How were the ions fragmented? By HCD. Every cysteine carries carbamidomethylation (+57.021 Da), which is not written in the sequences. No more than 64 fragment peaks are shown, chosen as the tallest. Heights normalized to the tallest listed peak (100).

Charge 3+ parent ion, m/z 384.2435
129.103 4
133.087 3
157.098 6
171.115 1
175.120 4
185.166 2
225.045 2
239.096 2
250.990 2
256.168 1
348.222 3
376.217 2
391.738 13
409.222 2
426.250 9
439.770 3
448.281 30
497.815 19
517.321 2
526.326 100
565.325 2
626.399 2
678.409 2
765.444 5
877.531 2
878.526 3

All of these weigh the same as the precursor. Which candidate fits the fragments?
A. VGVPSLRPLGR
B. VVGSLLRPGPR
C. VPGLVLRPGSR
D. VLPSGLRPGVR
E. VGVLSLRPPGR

Chosen: E (VGVLSLRPPGR). Looking at matched b and y ions, we get 6 for A, 6 for B, 2 for C, 3 for D and 9 for E.

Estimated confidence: confident
Annotated peaks: a2 = 129.103, b2 = 157.098, y1 = 175.120, b3 = 256.168, y6++ = 348.222, y7++ = 391.738, y4-NH3 = 409.222, y4 = 426.250, y8-NH3++ = 439.770, y8++ = 448.281, y9++ = 497.815, y10-H2O++ = 517.321, y10++ = 526.326, y5-NH3 = 565.325, y6-NH3 = 678.409, y7-NH3 = 765.444, y8-NH3 = 878.526